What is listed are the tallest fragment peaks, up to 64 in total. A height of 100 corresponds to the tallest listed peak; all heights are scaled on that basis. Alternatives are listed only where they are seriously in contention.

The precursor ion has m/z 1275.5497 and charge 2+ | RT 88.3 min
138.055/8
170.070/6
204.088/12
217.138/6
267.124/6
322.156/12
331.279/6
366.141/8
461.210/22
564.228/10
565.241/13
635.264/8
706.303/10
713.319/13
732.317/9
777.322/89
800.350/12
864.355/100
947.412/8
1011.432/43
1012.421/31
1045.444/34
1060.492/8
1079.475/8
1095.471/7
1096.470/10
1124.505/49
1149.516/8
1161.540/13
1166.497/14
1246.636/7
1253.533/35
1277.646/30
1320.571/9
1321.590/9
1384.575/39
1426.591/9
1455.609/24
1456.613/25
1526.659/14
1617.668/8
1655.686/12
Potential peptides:
* LMDTPSSYEAAMELFSPDQDM[+15.9949]R [0.99]
Error: +3.5 ppm | Share of listed intensity explained: 74% | Bonds covered: 13 of 21 | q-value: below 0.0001 | Species: Homo sapiens | Neutral mass: 2549.085 Da | Termini: one end was not made by the enzyme | Order not fixed by the main ion series: L1-T4, P5-S7, P17-D18, Q19-D20, M21-R22
Peak labels: 217.138 a2, 322.156 y2, 461.210 b4, 564.228 internal PSSYE, 565.241 y4, 635.264 internal PSSYEA, 713.319 y6-CH4SO, 732.317 b7, 777.322 y6, 800.350 y7-CH4SO, 864.355 y7, 1011.432 y8, 1045.444 y18(2+), 1095.471 b10, 1124.505 y9, 1166.497 b11, 1253.533 y10, 1384.575 y11, 1426.591 b13, 1455.609 y12, 1456.613 y12 iso1, 1526.659 y13, 1655.686 y14

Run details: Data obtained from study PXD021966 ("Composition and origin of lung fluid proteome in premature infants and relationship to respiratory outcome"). The analysed material came from Homo sapiens. Recorded for this sample: material: tracheal aspirate; clinical group: intubated premature infant with lung injury. Enzyme used for proteolysis: trypsin. Instrument used: Q Exactive. Fragmentation used: HCD.